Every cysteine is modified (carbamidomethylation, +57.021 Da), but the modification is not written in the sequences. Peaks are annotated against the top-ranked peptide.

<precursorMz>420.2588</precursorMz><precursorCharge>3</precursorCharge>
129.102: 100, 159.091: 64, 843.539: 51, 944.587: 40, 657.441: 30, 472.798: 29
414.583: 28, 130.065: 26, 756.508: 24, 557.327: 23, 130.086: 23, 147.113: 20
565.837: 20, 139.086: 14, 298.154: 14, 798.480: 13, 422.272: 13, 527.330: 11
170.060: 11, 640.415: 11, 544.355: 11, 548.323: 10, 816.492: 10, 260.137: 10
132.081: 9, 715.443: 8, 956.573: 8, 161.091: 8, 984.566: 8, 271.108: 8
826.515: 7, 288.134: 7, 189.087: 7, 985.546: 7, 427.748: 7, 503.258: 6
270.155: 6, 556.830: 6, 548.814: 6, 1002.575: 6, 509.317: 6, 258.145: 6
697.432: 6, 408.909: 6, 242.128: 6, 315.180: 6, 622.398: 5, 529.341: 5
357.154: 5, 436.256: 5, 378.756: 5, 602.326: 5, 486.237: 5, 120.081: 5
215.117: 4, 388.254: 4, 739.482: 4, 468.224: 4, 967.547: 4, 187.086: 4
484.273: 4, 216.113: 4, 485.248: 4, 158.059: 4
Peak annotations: 147.113 = y1 +K, 388.254 = y3 +LQ, 544.355 = y4 +R, 657.441 = y5 +I, 756.508 = y6 +V, 378.756 = y6^2+, 843.539 = y7 +S, 422.272 = y7^2+, 944.587 = y8 +T, 472.798 = y8^2+, 565.837 = y9^2+ +W, 315.180 = b2 +KW, 503.258 = b4 +TS, 602.326 = b5 +V, 436.256 = b7^2+ +IR, 556.830 = b9^2+ +LQ, 129.102 = y1-H2O, 130.086 = y1-NH3, 258.145 = y2-NH3, 527.330 = y4-NH3, 640.415 = y5-NH3, 739.482 = y6-NH3, 826.515 = y7-NH3, 557.327 = y9-NH3^2+, 298.154 = b2-NH3, 485.248 = b4-H2O, 486.237 = b4-NH3, 427.748 = b7-NH3^2+, 548.323 = b9-NH3^2+, 414.583 = precursor-NH3^3+, 161.091 = internal TS-CO, 189.087 = internal TS, 260.137 = internal WT-CO, 288.134 = internal WT, 159.091 = W immonium
Possible sequences:
1) KWTSVIRLQK (very high, 99%)
PTMs: none
Molecular formula: C58H99N17O14
Calculated monoisotopic mass: 1257.7557 Da
Error: -0.9 ppm
Matched intensity: 75%
Bonds covered: 8 of 9
Source protein: Platelet-activating factor acetylhydrolase IB subunit beta (PAFAH1B1, P43034)
Organism: Homo sapiens

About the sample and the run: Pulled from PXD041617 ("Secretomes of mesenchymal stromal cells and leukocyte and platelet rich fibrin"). The sample was prepared from Homo sapiens. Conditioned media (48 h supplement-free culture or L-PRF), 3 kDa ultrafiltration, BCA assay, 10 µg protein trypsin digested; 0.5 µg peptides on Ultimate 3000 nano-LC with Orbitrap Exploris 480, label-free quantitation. The sample: material: L-PRF conditioned medium; extract: conditioned medium, 3 kDa ultrafiltration. The sample was digested using trypsin. Fragmentation type: HCD.